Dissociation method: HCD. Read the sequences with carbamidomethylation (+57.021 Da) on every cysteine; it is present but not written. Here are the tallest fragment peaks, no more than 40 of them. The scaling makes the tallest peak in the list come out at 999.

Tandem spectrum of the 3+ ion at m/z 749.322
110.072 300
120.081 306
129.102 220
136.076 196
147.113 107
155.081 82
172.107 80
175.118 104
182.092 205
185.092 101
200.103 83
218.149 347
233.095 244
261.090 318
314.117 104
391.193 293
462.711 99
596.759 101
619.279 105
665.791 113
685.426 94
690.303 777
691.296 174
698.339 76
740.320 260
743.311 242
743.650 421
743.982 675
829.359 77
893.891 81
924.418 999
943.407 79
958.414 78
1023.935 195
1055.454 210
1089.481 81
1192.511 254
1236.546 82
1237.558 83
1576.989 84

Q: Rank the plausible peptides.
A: QAMEEAAWHHMPHPSDSER
Probability: 99%

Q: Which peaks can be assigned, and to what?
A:
- 110.072: H immonium
- 172.107: a(2)
- 175.118: y(1)
- 182.092: b(2)-H2O
- 185.092: int PS
- 200.103: b(2)
- 233.095: int ME-CO
- 261.090: int ME
- 314.117: b(3)-NH3
- 391.193: y(3)
- 462.711: y(8)++
- 596.759: y(10)++
- 690.303: y(6)
- 743.311: precursor-H2O+++
- 743.650: precursor-NH3+++
- 743.982: precursor-NH3+++ isotope
- 829.359: y(14)++
- 893.891: y(15)++
- 924.418: y(8)
- 958.414: y(16)++
- 1023.935: y(17)++
- 1055.454: y(9)
- 1192.511: y(10)

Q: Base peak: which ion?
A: The ion y(8) accounts for m/z 924.418: the last 8 residues (PHPSDSER), charge 1+.

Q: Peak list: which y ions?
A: y1, y3, y6, y8, y9, y10, y14, y15, y16 and y17.